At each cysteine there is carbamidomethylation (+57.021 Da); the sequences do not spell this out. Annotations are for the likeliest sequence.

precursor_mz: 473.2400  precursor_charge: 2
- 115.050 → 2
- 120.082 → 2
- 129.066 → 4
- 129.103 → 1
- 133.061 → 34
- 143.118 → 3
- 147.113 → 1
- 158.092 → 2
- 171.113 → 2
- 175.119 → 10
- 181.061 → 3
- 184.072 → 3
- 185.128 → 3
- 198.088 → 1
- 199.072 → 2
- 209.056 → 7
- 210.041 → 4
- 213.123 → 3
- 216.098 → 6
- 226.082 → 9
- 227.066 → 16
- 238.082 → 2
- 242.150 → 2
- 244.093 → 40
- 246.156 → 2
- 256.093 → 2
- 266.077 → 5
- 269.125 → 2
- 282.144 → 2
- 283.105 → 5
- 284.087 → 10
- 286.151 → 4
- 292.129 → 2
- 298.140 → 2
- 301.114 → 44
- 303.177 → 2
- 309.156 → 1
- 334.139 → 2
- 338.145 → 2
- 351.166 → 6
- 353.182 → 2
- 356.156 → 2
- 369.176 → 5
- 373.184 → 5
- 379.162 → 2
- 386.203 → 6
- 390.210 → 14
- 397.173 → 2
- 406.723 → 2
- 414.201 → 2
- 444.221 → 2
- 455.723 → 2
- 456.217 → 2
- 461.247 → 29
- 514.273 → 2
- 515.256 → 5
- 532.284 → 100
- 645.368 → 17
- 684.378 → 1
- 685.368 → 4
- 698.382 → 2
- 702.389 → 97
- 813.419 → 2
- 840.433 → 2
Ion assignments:
175.119: y1 +R
303.177: y2 +Q
390.210: y3 +S
461.247: y4 +A
532.284: y5 +A
645.368: y6 +I
702.389: y7 +G
244.093: b2 +DQ
301.114: b3 +G
414.201: b4 +I
158.092: y1-NH3
286.151: y2-NH3
373.184: y3-NH3
444.221: y4-NH3
514.273: y5-H2O
515.256: y5-NH3
684.378: y7-H2O
685.368: y7-NH3
813.419: y8-NH3
406.723: y8-H2O++
226.082: b2-H2O
227.066: b2-NH3
283.105: b3-H2O
284.087: b3-NH3
397.173: b4-NH3
216.098: a2
386.203: a4
143.118: internal-GI-CO
171.113: internal-GI
185.128: internal-IA
242.150: internal-GIA
What it could be:
1) DQGIAASQR, 0.99
Elemental formula: C37H64N14O15
Calculated monoisotopic mass: 944.4676 Da
Mass error: -2.2 ppm
Intensity explained: 80%
Bonds covered: 7 of 8
Neutral mass: 944.465 Da

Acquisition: organism=Homo sapiens. The technique used to fragment the peptides was HCD.